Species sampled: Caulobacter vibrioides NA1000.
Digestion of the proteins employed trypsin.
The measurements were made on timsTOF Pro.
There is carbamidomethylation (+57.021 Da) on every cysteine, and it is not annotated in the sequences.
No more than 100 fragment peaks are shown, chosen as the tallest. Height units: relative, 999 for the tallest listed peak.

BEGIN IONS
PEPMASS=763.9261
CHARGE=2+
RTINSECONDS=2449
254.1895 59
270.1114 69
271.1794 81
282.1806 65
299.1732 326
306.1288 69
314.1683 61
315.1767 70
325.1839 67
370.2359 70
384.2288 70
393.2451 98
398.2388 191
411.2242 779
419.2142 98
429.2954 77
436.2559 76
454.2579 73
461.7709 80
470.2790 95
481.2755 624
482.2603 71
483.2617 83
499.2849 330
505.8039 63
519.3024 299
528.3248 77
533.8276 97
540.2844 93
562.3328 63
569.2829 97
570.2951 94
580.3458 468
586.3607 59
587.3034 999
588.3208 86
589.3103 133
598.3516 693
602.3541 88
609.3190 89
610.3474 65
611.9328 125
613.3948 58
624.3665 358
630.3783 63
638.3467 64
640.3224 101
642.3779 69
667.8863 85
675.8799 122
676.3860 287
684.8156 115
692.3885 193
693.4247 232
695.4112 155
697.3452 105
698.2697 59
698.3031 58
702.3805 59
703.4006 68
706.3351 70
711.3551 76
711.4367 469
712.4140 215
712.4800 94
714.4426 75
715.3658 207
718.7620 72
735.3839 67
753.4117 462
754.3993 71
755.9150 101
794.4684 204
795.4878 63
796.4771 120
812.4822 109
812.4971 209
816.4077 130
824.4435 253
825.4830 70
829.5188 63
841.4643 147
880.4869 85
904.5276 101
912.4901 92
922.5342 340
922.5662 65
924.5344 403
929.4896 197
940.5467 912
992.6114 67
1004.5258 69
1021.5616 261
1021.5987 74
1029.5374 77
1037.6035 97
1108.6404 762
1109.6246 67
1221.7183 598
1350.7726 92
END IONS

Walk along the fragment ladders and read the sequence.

For the precursor at m/z 763.9261 in charge state 2+, the neutral mass is 1525.838 Da.

y series (read from the C-terminus; start 19.018, water plus a proton):
y? 306.1288: +287.1110 = possibly T + W (order not shown)
y? 419.2142: +113.0854 = L/I
y? 587.3034: +168.0892 = possibly A + P (order not shown)
y? 715.3658: +128.0624 = Q
y? 816.4077: +101.0419 = T
y? 929.4896: +113.0819 = L/I
MH+ - last y ion: 597.36 = residues not identified by this step

Reading the b ions from the N-terminus, with a proton (1.007) as the start:
b? 299.1732: +298.1659 = residues not identified by this step
b? 398.2388: +99.0656 = V
b? 499.2849: +101.0461 = T
b? 598.3516: +99.0667 = V
b? 711.4367: +113.0851 = L/I
b? 812.4822: +101.0455 = T
b? 940.5467: +128.0645 = Q
b? 1037.6035: +97.0568 = P
b? 1108.6404: +71.0369 = A
b? 1221.7183: +113.0779 = L/I
b? 1350.7726: +129.0543 = E
Last b ion to MH+ minus water: 158.06 = possibly A + S, or G + T (order not shown)

Result: [298.1659]VTVLTQPALE[158.06], incomplete where a mass is shown. L = Leu or Ile.

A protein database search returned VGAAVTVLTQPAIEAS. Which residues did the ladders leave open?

VGAA weighs 298.164, for the gap of 298.1659.
AS weighs 158.069, for the gap of 158.06.
The whole peptide comes to 1525.835 Da, against 1525.838 measured.

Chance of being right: 0.99
Fragment annotation:
m/z 587.3034: y6+
m/z 940.5467: b10+
m/z 411.2242: int. PAIE
m/z 1108.6404: b12+
m/z 598.3516: b7+
m/z 481.2755: b6-H2O+
m/z 1221.7183: b13+
m/z 711.4367: b8+
m/z 580.3458: b7-H2O+
m/z 922.5342: b10-H2O+
m/z 499.2849: b6+
m/z 299.1732: b4+
m/z 693.4247: b8-H2O+
m/z 715.3658: y7+
m/z 794.4684: b9-H2O+
m/z 929.4896: y9+
m/z 398.2388: b5+
m/z 816.4077: y8+
m/z 812.4822: b9+
m/z 697.3452: y7-H2O+
m/z 419.2142: y4+
m/z 569.2829: y6-H2O+
m/z 1037.6035: b11+
m/z 1350.7726: b14+
m/z 482.2603: int. PAIEA
m/z 306.1288: y3+
m/z 282.1806: int. PAI
m/z 314.1683: int. AIE